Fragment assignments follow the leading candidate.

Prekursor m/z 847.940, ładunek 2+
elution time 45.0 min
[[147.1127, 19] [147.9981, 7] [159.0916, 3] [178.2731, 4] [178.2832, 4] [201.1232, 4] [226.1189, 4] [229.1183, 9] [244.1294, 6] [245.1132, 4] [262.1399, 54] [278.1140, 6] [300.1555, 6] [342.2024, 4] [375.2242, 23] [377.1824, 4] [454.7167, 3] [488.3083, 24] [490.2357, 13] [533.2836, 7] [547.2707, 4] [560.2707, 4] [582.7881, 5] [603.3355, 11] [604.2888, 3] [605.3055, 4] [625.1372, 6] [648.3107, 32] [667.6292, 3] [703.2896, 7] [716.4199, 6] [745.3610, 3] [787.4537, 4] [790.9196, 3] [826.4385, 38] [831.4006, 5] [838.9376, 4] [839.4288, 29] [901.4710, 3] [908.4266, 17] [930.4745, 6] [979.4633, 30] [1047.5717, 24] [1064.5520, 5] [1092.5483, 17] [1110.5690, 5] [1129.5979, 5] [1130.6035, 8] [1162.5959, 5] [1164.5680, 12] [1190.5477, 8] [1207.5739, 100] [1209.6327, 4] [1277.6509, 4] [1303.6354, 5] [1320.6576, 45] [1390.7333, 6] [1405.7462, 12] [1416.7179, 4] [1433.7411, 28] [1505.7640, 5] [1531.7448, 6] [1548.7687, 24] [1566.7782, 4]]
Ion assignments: 147.1127 (y1) | 201.1232 (LD-28 internal) | 229.1183 (LD internal) | 244.1294 (y2-18) | 245.1132 (y2-17) | 262.1399 (y2) | 278.1140 (b2) | 300.1555 (ALD internal) | 342.2024 (LDL internal) | 375.2242 (y3) | 377.1824 (b3) | 454.7167 (b7^2) | 488.3083 (y4) | 490.2357 (b8^2) | 533.2836 (b4) | 560.2707 (PYALD internal) | 603.3355 (y5) | 604.2888 (b10^2) | 648.3107 (b5) | 716.4199 (y6) | 745.3610 (b6) | 787.4537 (y7) | 790.9196 (y13^2) | 838.9376 (p-18^2) | 839.4288 (p-17^2) | 908.4266 (b7) | 979.4633 (b8) | 1047.5717 (y9) | 1064.5520 (a9) | 1092.5483 (b9) | 1162.5959 (y10) | 1190.5477 (b10-17) | 1207.5739 (b10) | 1303.6354 (b11-17) | 1320.6576 (b11) | 1405.7462 (a12) | 1416.7179 (b12-17) | 1433.7411 (b12) | 1531.7448 (b13-17) | 1548.7687 (b13)
Candidates:
- [+43.0058]-AYVRDPYALDLIDK 80%
- other 20%

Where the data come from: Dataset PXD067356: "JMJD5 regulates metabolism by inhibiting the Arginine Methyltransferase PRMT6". Organisms in this study: Homo sapiens and Mus musculus. Recorded for this sample: genotype: JMJD5 wild type. Protein cleavage by trypsin. The instrument in this experiment was Orbitrap Fusion Lumos; ions were fragmented by HCD.